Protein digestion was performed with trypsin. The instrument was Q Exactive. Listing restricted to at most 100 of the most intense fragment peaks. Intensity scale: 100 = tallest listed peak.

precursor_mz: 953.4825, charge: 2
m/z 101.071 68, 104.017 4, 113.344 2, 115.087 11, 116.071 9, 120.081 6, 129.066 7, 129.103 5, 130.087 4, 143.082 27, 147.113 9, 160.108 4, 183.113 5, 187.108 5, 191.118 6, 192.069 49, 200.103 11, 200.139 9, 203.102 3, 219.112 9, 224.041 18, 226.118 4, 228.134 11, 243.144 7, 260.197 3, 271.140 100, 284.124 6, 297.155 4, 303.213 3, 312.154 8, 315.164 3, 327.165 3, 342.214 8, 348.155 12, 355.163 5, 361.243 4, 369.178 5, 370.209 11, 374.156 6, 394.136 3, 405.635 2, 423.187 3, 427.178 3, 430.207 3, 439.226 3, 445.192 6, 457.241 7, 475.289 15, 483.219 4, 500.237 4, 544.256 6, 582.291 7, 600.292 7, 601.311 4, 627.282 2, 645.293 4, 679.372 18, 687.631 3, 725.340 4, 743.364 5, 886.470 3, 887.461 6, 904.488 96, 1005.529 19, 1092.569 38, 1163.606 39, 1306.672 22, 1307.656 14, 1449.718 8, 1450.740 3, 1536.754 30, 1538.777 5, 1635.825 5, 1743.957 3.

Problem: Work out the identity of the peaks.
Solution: 101.07: immonium Q, 115.09: a2, 120.08: immonium F, 129.10: y1-H2O, 130.09: y1-NH3, 143.08: b2, 147.11: y1, 187.11: int(VS), 200.10: int(AQ), 200.14: int(QV-CO), 226.12: int(PQ), 228.13: int(QV), 243.14: a3, 260.20: y2, 271.14: b3, 297.16: int(QVS-H2O), 315.16: int(QVS), 327.17: int(TPQ), 342.21: a4, 361.24: y3, 370.21: b4, 374.16: int(SE(+14.02)E(+14.02)), 430.21: int(PQGF), 439.23: b5-H2O, 445.19: int(SE(+14.02)E(+14.02)A), 457.24: b5, 475.29: y4, 544.26: int(PQGFN), 582.29: b6-H2O, 679.37: y6, 725.34: b7-H2O, 743.36: b7, 886.47: y8-H2O, 887.46: y8-NH3, 904.49: y8, 1005.53: y9, 1092.57: y10, 1163.61: y11, 1306.67: y12, 1449.72: y13, 1536.75: y14, 1635.83: y15

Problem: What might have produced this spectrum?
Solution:
1. AAQVSE(+14.02)E(+14.02)ASTPQGFNTLK	0.90